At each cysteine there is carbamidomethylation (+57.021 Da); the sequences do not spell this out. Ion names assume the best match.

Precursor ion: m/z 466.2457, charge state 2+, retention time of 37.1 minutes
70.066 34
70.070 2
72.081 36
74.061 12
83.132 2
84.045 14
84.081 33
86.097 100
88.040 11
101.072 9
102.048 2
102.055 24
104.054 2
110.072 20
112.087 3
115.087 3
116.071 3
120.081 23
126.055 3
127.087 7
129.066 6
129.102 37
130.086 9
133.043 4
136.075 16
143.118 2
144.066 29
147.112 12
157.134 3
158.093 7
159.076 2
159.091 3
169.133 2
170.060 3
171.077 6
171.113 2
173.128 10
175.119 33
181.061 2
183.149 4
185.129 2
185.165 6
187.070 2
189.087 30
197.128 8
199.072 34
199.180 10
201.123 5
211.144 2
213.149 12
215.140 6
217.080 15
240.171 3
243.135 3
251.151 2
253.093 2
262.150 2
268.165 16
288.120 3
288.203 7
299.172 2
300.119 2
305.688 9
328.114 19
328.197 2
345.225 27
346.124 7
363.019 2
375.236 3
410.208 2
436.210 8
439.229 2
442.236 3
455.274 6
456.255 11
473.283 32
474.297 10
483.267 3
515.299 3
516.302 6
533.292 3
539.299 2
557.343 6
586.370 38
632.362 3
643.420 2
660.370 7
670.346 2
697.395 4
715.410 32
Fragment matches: {"y1": 175.119, "y2": 288.203, "y3": 345.225, "y4": 473.283, "y5": 586.370, "y6": 715.410, "b2": 217.080, "b3": 346.124, "y1-NH3": 158.093, "y3-NH3": 328.197, "y4-H2O": 455.274, "y4-NH3": 456.255, "y6-H2O": 697.395, "b2-H2O": 199.072, "b3-H2O": 328.114, "a1": 88.040, "a2": 189.087, "internal GL-CO": 143.118, "internal GL": 171.113, "internal EI-CO": 215.140, "internal EI": 243.135, "internal IQG": 299.172, "imm(T)": 74.061, "imm(E-H2O)": 84.045, "imm(L/I)": 86.097, "imm(Q)": 101.072, "imm(E)": 102.055, "imm(R-NH3)": 112.087}
Interpretation: DTEIQGLR (0.99)
Modifications: none
Elemental formula: C38H66N12O15
Calculated mass: 930.4771 Da
Precursor mass error: -0.2 ppm
Share of listed intensity explained: 51%
Protein's organism: Dreissena polymorpha
Neutral mass: 930.477 Da

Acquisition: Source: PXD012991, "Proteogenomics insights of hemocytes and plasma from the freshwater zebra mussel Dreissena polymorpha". The sample is from Dreissena polymorpha. Proteogenomic study of zebra mussel hemolymph combining RNA-seq-derived protein databases with shotgun proteomics to discover immune proteins in hemocytes and plasma. Four hemolymph-derived protein samples were analysed. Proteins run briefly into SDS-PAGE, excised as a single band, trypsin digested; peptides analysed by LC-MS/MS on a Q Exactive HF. Digestion of the proteins employed trypsin.